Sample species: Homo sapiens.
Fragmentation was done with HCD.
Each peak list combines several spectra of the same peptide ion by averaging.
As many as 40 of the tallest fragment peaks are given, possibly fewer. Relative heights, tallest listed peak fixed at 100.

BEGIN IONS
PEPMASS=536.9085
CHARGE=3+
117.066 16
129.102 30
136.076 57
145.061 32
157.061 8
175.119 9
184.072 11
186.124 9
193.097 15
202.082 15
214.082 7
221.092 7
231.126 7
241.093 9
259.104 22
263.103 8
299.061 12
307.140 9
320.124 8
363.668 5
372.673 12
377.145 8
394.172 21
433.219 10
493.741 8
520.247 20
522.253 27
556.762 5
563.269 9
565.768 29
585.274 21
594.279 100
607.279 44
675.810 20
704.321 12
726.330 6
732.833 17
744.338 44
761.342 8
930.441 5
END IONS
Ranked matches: {"SGGGYGSGGGKHSSGGGSR": "99%"}
Molecular formula: C62H97N25O26; Calculated mass: 1607.7037 Da; Cleavages seen: 13 of 18; From protein: Keratin, type II cytoskeletal 2 epidermal (KRT2, P35908); Residues whose order the peaks leave open: G9-K11, G15-S18
Ions assigned:
- 175.12: y1
- 433.22: y5
- 520.25: y6
- 607.28: y7
- 744.34: y8
- 372.67: y8^2+
- 493.74: y11^2+
- 522.25: y12^2+
- 565.77: y13^2+
- 594.28: y14^2+
- 675.81: y15^2+
- 704.32: y16^2+
- 732.83: y17^2+
- 761.34: y18^2+
- 145.06: b2
- 202.08: b3
- 259.10: b4
- 726.33: y8-18
- 363.67: y8-18^2+
- 556.76: y13-18^2+
- 585.27: y14-18^2+
- 184.07: b3-18
- 241.09: b4-18
- 117.07: a2
- 186.12: internal GK
- 193.10: internal GY-28
- 221.09: internal GY
- 136.08: Imm-Y